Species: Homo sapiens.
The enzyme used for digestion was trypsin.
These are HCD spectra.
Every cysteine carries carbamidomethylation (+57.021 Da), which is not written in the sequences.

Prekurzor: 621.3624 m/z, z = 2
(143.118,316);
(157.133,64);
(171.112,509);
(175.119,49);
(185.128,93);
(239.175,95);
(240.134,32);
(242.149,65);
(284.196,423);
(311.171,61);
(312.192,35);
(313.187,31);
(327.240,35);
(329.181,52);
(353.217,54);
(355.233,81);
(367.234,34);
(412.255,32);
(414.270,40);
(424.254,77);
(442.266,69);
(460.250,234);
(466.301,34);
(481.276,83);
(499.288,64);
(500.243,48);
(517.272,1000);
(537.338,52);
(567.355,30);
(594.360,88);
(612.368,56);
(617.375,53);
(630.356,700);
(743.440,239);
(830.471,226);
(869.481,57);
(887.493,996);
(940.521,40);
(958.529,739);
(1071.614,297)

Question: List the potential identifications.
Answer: AVLAGSLLGPTSR
Certainty: confident, 99%

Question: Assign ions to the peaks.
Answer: 143.118 (a2), 157.133 (internal-LA-CO), 171.112 (b2), 175.119 (y1), 185.128 (internal-LA), 242.149 (internal-LAG), 284.196 (b3), 327.240 (a4), 329.181 (internal-LAGS), 355.233 (b4), 412.255 (b5), 460.250 (y4), 481.276 (b6-H2O), 499.288 (b6), 500.243 (y5-NH3), 517.272 (y5), 594.360 (b7-H2O), 612.368 (b7), 630.356 (y6), 743.440 (y7), 830.471 (y8), 869.481 (y9-H2O), 887.493 (y9), 940.521 (y10-H2O), 958.529 (y10), 1071.614 (y11)

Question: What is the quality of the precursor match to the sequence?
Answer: The mass error is -3.0 ppm, as the calculated m/z is 621.3642.

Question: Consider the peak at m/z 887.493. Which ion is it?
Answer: m/z 887.493 = y9; the last 9 residues (GSLLGPTSR), charge 1+.

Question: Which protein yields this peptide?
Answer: Large ribosomal subunit protein bL34m (MRPL34, Q9BQ48), residues 2 to 14.